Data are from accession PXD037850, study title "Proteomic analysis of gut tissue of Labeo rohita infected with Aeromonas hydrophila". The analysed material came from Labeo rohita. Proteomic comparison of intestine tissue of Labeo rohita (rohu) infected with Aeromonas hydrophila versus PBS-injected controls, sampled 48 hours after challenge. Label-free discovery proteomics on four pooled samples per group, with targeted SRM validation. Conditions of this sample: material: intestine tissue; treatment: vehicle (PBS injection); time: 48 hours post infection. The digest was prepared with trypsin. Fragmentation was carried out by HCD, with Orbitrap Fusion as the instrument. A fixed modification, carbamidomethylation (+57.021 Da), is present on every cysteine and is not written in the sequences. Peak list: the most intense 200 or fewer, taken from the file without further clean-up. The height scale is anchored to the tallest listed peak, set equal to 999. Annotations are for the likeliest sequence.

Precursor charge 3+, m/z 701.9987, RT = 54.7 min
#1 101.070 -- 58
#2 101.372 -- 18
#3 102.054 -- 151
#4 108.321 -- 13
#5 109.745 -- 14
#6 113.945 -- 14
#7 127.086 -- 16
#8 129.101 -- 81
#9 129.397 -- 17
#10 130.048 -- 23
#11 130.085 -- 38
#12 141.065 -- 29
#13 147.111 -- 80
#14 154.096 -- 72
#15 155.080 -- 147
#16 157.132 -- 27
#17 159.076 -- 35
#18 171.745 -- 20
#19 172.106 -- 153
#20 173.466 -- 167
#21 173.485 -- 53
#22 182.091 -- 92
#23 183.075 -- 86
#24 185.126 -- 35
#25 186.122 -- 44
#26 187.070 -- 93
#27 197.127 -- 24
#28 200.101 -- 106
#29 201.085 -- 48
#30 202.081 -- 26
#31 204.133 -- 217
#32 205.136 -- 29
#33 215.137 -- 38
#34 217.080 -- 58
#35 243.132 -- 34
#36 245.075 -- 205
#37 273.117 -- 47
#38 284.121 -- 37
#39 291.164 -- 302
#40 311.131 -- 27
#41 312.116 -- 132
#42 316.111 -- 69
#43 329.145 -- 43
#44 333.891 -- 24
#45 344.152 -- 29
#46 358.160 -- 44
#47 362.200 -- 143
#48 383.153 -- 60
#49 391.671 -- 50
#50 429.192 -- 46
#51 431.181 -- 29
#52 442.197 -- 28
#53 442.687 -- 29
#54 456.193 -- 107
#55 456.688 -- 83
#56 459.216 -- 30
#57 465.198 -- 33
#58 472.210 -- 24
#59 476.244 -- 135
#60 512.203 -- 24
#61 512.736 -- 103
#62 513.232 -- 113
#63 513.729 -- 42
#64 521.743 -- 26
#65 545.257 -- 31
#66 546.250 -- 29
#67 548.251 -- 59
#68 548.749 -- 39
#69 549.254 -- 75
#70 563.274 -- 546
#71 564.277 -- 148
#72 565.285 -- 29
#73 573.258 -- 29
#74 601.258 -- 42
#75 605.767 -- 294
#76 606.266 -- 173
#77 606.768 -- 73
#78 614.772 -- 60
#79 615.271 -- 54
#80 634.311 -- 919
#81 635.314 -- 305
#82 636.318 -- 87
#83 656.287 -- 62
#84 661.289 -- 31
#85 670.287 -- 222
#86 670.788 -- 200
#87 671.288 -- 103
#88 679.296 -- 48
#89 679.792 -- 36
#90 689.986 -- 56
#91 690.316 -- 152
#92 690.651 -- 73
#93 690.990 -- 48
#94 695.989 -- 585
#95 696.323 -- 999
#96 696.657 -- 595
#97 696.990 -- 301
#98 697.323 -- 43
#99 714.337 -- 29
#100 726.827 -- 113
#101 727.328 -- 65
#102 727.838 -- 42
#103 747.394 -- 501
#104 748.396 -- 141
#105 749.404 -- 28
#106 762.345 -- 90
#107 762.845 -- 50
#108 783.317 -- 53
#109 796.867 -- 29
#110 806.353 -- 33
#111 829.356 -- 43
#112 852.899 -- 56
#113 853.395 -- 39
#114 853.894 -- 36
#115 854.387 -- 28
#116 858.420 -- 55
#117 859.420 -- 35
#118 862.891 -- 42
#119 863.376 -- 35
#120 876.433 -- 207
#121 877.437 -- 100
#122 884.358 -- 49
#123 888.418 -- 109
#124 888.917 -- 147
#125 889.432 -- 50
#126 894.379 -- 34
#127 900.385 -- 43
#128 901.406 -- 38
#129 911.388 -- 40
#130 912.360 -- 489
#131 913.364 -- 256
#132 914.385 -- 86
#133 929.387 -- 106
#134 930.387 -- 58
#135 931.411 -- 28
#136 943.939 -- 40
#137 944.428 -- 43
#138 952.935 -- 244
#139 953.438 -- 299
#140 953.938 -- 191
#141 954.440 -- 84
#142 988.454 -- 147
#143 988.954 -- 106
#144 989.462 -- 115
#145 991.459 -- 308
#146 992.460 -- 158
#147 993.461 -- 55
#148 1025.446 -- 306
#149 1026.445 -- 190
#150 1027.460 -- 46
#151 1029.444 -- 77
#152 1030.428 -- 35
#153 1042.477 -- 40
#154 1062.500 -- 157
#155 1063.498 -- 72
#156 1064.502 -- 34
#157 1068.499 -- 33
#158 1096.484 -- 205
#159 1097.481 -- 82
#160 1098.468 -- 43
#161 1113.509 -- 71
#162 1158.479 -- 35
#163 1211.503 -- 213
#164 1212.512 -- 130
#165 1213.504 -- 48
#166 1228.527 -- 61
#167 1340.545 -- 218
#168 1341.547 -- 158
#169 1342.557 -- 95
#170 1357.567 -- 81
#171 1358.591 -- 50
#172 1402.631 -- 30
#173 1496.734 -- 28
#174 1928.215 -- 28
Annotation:
- 696.323: p-NH3(3+)
- 634.311: y7
- 696.657: p-NH3(3+)+i
- 695.989: p-H2O(3+)
- 563.274: y6
- 747.394: y8
- 912.360: b8-NH3
- 991.459: y10
- 1025.446: b9-NH3
- 635.314: y7+i
- 291.164: y3
- 696.990: p-NH3(3+)+2i
- 953.438: y18(2+)+i
- 605.767: b11-H2O(2+)
- 913.364: b8-NH3+i
- 952.935: y18(2+)
- 670.287: b12-H2O(2+)
- 1340.545: b12-NH3
- 204.133: y2
- 1211.503: b11-NH3
- 876.433: y9
- 245.075: internal-DE
- 1096.484: b10-NH3
- 670.788: b12-H2O(2+)+i
- 953.938: y18(2+)+2i
- 1026.445: b9-NH3+i
- 606.266: b11-H2O(2+)+i
- 992.460: y10+i
- 1341.547: b12-NH3+i
- 1062.500: y11
- 172.106: a2
- 102.054: imm(E)
- 564.277: y6+i
- 988.454: y19(2+)
- 888.917: y17(2+)+i
- 362.200: y4
- 748.396: y8+i
- 476.244: y5
- 312.116: b3-NH3
- 1212.512: b11-NH3+i
- 989.462: y19(2+)+2i
- 513.232: b9-NH3(2+)
- 726.827: b13-H2O(2+)
- 888.418: y17(2+)
- 456.193: b8-H2O(2+)
- 988.954: y19(2+)+i
- 929.387: b8
- 200.101: b2
- 671.288: b12-H2O(2+)+2i
- 512.736: b9-H2O(2+)
- 877.437: y9+i
- 1342.557: b12-NH3+2i
- 187.070: internal-AD
- 182.091: b2-H2O
- 762.345: b14-H2O(2+)
- 636.318: y7+2i
- 183.075: b2-NH3
- 954.440: y18(2+)+3i
- 456.688: b8-NH3(2+)
- 1097.481: b10-NH3+i
- 129.101: y1-H2O
- 1357.567: b12
- 147.111: y1
- 606.768: b11-H2O(2+)+2i
- 1063.498: y11+i
- 1113.509: b10
- 316.111: internal-ADE
- 727.328: b13-H2O(2+)+i
- 1228.527: b11
- 383.153: b4-NH3
- 614.772: b11(2+)
- 548.251: b10-H2O(2+)
- 217.080: internal-DE-CO
- 101.070: a1
- 930.387: b8+i
- 852.899: y16(2+)
- 993.461: y10+2i
- 858.420: y9-H2O
- 615.271: b11(2+)+i
- 783.317: b7-NH3
- 762.845: b14-H2O(2+)+i
- 391.671: b7-H2O(2+)
- 679.296: b12(2+)
- 201.085: internal-AE
- 273.117: internal-ASN
- 429.192: internal-DELA
- 186.122: y2-H2O
- 358.160: internal-DEL
- 697.323: p-NH3(3+)+3i
- 329.145: b3
- 944.428: y18-NH3(2+)
- 513.729: b9-NH3(2+)+i
- 862.891: b16-H2O(2+)
- 943.939: y18-H2O(2+)
- 911.388: b8-H2O
- 1042.477: b9
- 548.749: b10-H2O(2+)+i
- 853.395: y16(2+)+i
- 130.085: y1-NH3
- 215.137: internal-EL-CO
- 679.792: b12(2+)+i
- 853.894: y16(2+)+2i
- 185.126: internal-LA
- 863.376: b16-NH3(2+)
- 859.420: y9-H2O+i
- 159.076: internal-AS
- 1064.502: y11+2i
- 243.132: internal-EL
- 465.198: b8(2+)
- 806.353: b15-NH3(2+)
- 545.257: y6-H2O
- 1402.631: y14-NH3
- 459.216: y5-NH3
- 141.065: internal-AS-H2O
- 205.136: y2+i
- 565.285: y6+2i
- 546.250: y6-NH3
- 344.152: internal-ASNA
- 749.404: y8+2i
- 157.132: internal-LA-CO
- 311.131: b3-H2O
- 202.081: internal-SN
- 521.743: b9(2+)
- 472.210: internal-AERD
Candidate: QAEAERDELADELASNASGK (99%)
Modifications: none; Theoretical neutral mass: 2102.9716 Da; Mass error: +1.3 ppm; Matched intensity: 88%; Source protein: Myosin-11-like isoform X1 (ROHU_015601, A0A498NNZ3); Position in protein: 1581-1600; Organism: Labeo rohita; Observed mass: 2102.974 Da; Stretches of unproven order: E5-E8